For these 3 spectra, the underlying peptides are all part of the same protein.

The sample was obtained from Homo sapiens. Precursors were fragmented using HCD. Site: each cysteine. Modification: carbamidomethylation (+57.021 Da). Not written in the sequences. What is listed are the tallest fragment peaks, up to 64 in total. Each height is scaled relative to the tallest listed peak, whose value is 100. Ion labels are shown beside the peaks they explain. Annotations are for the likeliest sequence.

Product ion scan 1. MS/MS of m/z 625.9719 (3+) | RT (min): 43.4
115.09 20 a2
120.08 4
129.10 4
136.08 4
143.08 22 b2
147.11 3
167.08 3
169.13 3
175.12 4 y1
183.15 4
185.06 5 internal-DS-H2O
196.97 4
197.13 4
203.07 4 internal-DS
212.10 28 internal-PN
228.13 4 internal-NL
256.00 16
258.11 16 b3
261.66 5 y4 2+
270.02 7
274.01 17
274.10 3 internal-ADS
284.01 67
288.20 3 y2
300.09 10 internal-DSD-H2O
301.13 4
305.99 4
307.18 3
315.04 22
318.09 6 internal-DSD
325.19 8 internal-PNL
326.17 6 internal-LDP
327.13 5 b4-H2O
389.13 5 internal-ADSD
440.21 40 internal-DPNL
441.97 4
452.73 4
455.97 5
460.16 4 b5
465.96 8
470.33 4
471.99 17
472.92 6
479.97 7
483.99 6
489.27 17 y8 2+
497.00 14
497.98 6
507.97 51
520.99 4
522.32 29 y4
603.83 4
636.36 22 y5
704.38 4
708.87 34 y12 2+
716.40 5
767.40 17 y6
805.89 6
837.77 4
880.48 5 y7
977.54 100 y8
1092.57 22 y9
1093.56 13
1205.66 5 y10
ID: AADSDPNLDPLMNPHIR (0.99)

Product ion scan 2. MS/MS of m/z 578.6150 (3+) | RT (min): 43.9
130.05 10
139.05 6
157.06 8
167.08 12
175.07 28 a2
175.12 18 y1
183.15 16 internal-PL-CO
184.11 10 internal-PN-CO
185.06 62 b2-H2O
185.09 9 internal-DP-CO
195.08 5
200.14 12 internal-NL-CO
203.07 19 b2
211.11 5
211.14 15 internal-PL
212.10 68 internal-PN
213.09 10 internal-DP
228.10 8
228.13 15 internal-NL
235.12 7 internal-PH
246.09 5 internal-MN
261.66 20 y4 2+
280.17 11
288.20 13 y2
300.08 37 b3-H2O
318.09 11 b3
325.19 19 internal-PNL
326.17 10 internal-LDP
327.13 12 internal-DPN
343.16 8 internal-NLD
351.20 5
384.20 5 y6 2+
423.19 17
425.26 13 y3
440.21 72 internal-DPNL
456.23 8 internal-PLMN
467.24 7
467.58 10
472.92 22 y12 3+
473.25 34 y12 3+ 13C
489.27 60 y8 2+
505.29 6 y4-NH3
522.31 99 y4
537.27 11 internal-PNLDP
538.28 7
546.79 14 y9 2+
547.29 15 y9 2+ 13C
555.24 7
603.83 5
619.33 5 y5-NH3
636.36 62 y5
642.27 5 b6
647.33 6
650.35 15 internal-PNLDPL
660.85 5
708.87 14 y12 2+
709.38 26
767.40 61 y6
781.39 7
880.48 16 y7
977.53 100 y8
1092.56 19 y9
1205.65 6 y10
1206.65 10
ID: DSDPNLDPLMNPHIR (0.99)

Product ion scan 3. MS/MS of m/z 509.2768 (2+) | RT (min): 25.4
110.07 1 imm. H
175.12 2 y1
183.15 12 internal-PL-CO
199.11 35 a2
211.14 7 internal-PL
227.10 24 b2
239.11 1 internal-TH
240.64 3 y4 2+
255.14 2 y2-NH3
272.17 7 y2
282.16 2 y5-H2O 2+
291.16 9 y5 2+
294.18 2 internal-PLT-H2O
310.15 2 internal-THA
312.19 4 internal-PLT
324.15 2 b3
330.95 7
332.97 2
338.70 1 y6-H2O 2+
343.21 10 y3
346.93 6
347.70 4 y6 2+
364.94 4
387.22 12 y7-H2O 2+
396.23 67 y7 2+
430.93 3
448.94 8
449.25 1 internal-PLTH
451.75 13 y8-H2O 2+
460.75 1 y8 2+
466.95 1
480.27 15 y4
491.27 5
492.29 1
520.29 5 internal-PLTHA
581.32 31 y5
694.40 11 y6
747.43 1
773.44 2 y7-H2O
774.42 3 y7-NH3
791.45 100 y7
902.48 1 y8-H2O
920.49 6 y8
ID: PEPLTHAPR (0.99)

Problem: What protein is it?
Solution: Zinc finger protein-like 1 (ZFPL1, O95159).

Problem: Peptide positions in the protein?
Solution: PEPLTHAPR (204-212), AADSDPNLDPLMNPHIR (290-306), DSDPNLDPLMNPHIR (292-306).

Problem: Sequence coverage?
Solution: Coverage by residue: 26 of 310 (8%).